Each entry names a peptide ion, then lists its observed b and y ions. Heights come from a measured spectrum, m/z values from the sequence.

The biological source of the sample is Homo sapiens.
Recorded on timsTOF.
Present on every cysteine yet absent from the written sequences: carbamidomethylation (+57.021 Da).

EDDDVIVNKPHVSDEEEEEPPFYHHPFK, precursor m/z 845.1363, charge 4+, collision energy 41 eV
391.2340; 43 <y3>
475.1307; 8 <b4>
528.2929; 93 <y4>
574.1991; 69 <b5>
585.2982; 100 <y9^2>
665.3518; 59 <y5>
687.2832; 91 <b6>
724.8544; 73 <b13^2>
778.8621; 71 <y12^2>
786.3516; 70 <b7>
828.4152; 22 <y6>
846.8892; 77 <b15^2>
911.4105; 8 <b16^2>
965.4182; 22 <y15^2>
1028.4895; 19 <b9>
1072.5363; 18 <y8>
1104.9744; 23 <b19^2>
1126.9978; 92 <y18^2>
1169.5891; 44 <y9>
1175.5242; 69 <y19^2>

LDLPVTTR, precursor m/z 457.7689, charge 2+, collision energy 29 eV
229.1183; 19 <b2>
276.1666; 24 <y2>
342.2024; 9 <b3>
377.2143; 14 <y3>
476.2827; 11 <y4>
538.3235; 16 <b5>
573.3355; 100 <y5>
686.4196; 42 <y6>
801.4465; 14 <y7>

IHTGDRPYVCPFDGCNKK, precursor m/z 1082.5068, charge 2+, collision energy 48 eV
524.2463; 80 <b5>
606.3028; 100 <y5>
680.3475; 98 <b6>
721.3298; 33 <y6>
965.4509; 32 <y8>
1039.5320; 62 <b9>
1199.5626; 86 <b10>
1558.7107; 32 <b13>

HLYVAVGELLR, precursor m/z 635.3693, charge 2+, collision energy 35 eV
288.2030; 28 <y2>
414.2136; 70 <b3>
513.2820; 15 <b4>
530.3297; 46 <y4>
584.3191; 16 <b5>
587.3511; 100 <y5>
683.3875; 32 <b6>
686.4196; 13 <y6>
757.4567; 59 <y7>
856.5251; 50 <y8>
869.4516; 33 <b8>
1019.5884; 41 <y9>

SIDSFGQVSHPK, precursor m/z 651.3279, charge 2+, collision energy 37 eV
244.1656; 56 <y2>
316.1503; 56 <b3>
381.2245; 100 <y3>
403.1823; 59 <b4>
468.2565; 35 <y4>
567.3250; 10 <y5>
695.3835; 47 <y6>
735.3308; 47 <b7>
752.4050; 70 <y7>
899.4734; 9 <y8>
986.5054; 45 <y9>
1101.5323; 33 <y10>

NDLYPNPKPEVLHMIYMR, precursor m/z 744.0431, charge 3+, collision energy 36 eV
230.0771; 83 <b2>
343.1612; 84 <b3>
469.2228; 62 <y3>
506.2245; 100 <b4>
717.3203; 41 <b6>
757.4045; 29 <y12^2>
759.3910; 35 <b13^2>
814.4260; 42 <y13^2>
850.4062; 35 <y6>
862.9524; 33 <y14^2>
944.4841; 44 <y15^2>
1062.5587; 12 <y8>
1288.6541; 17 <y10>

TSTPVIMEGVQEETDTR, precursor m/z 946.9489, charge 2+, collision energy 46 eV
387.1874; 47 <b4>
486.2558; 40 <b5>
492.2412; 73 <y4>
599.3399; 100 <b6>
621.2839; 32 <y5>
730.3804; 23 <b7>
878.3850; 32 <y7>
977.4534; 27 <y8>
1015.5129; 64 <b10>
1034.4749; 42 <y9>
1163.5175; 31 <y10>
1294.5580; 26 <y11>

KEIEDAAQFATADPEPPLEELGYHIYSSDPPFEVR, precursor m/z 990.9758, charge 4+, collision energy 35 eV
371.2289; 42 <b3>
500.2715; 49 <b4>
516.7535; 51 <b9^2>
552.2720; 47 <b10^2>
602.7958; 100 <b11^2>
686.3356; 22 <b6>
695.8279; 95 <b13^2>
744.3542; 8 <b14^2>
744.4039; 50 <y6>
757.3727; 14 <b7>
808.8755; 47 <b15^2>
857.4020; 40 <b16^2>
885.4312; 12 <b8>
1032.4996; 34 <b9>
1033.4949; 33 <y9>
1103.5367; 49 <b10>
1286.1238; 56 <y22^2>
1390.6486; 18 <b13>
1429.6796; 46 <y25^2>

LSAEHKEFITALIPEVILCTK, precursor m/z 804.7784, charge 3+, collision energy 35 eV
408.1911; 54 <y3>
480.2652; 69 <y8^2>
521.2752; 79 <y4>
578.8035; 54 <b10^2>
614.3220; 100 <b11^2>
670.8641; 37 <b12^2>
727.4061; 72 <b13^2>
733.4277; 81 <y6>
862.4703; 40 <y7>
942.4680; 56 <b8>
959.5230; 99 <y8>
1055.5520; 8 <b9>
1185.6912; 36 <y10>
1227.6368; 73 <b11>
1340.7208; 53 <b12>